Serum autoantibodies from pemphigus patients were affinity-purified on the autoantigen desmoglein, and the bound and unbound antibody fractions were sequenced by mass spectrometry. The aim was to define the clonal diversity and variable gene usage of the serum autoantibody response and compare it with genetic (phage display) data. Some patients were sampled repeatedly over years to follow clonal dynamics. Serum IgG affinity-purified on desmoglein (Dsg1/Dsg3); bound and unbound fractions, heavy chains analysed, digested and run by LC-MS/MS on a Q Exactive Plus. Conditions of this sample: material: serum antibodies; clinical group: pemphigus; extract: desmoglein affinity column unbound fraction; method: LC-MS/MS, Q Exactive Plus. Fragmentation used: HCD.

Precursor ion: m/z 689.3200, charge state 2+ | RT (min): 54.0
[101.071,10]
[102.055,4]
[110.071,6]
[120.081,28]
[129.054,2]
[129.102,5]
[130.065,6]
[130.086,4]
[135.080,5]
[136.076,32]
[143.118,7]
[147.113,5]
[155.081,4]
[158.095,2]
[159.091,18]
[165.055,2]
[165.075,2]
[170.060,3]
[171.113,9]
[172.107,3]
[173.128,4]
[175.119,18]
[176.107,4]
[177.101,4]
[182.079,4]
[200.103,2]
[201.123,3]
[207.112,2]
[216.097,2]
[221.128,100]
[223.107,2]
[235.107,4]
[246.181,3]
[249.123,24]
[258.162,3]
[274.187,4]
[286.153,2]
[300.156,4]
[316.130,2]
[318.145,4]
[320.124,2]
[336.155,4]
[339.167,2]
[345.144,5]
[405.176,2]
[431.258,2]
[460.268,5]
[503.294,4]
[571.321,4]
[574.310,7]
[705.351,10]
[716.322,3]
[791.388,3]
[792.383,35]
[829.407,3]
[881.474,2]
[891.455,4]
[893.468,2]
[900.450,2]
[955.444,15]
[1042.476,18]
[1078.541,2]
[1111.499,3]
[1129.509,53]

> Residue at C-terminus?
It is arginine (R).

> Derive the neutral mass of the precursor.
Subtract 1.00728 from the m/z and multiply the result by 2: 1376.625 Da.

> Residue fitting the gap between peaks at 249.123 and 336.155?
The peaks are 87.032 apart, matching serine (S) with residue mass 87.032.

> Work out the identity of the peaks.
{"175.119": "y1 +R", "274.187": "y2 +V", "460.268": "y3 +W", "574.310": "y4 +N", "705.351": "y5 +M", "792.383": "y6 +S", "955.444": "y7 +Y", "1042.476": "y8 +S", "1129.509": "y9 +S", "249.123": "b2 +TF", "336.155": "b3 +S", "158.095": "y1-NH3", "1111.499": "y9-H2O", "318.145": "b3-H2O", "405.176": "b4-H2O", "221.128": "a2", "207.112": "FS-CO internal", "235.107": "FS internal", "258.162": "WV-CO internal", "286.153": "WV internal", "120.081": "imm F", "136.076": "imm Y", "159.091": "imm W"}

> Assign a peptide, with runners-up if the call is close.
1. TFSSYSMNWVR (confidence 99%)